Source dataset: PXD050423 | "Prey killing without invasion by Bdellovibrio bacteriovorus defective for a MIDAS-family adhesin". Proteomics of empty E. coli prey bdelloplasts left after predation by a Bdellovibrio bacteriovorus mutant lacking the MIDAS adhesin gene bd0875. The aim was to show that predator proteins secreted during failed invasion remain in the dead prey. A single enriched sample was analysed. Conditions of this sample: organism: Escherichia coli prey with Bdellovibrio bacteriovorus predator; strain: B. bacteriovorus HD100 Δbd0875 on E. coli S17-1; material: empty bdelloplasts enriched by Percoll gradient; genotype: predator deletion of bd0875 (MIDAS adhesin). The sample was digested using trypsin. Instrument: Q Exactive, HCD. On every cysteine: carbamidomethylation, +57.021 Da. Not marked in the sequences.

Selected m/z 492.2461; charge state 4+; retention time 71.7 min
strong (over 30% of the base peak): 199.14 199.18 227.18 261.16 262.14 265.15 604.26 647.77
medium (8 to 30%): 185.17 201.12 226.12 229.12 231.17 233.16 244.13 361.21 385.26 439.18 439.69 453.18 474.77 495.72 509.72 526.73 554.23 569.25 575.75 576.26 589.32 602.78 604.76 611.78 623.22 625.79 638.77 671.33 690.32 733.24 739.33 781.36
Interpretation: VVSGGTDNHLFLVDLVDK with a calcium ion in place of two protons (+37.947 Da) (unlocalised)
Estimated probability: 0.40
Alternatives: something else - 0.60
Marked peaks:
* 262.14 = y2 +DK
* 361.21 = y3 +V
* 589.32 = y5 +DL
* 474.77 = y8^2 +FLV
* 199.14 = b2 +VV
* 453.18 = b9^2
* 509.72 = b10^2 +L
* 244.13 = y2-H2O